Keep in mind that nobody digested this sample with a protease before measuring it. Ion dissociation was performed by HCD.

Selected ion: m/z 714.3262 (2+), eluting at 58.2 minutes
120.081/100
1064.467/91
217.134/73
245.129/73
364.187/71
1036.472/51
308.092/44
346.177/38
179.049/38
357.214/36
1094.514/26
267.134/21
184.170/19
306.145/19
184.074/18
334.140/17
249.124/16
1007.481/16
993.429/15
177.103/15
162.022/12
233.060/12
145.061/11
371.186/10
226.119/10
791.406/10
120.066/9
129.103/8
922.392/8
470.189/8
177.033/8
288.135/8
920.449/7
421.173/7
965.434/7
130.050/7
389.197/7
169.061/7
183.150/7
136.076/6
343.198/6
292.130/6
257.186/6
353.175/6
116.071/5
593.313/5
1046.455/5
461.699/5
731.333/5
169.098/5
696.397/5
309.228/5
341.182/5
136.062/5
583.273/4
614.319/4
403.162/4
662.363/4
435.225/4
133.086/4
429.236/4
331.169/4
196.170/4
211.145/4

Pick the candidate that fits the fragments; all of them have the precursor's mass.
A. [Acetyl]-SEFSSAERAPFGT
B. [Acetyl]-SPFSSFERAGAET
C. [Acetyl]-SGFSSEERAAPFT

C - [Acetyl]-SGFSSEERAAPFT.

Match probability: 99%
Fragment ions:
- y1, 120.066
- y2, 267.134
- y3, 364.187
- y4, 435.225
- y6, 662.363
- y7, 791.406
- y8, 920.449
- y9, 1007.481
- y10, 1094.514
- b1, 130.050
- b3, 334.140
- b4, 421.173
- b8, 922.392
- b8 2+, 461.699
- b9, 993.429
- b10, 1064.467
- y2-H2O, 249.124
- y3-H2O, 346.177
- b2-H2O, 169.061
- b4-H2O, 403.162
- b10-H2O, 1046.455
- a3, 306.145
- a9, 965.434
- a10, 1036.472
- internal AP, 169.098
- internal PF-CO, 217.134
- internal PF, 245.129
- internal GFS, 292.130
- F immonium, 120.081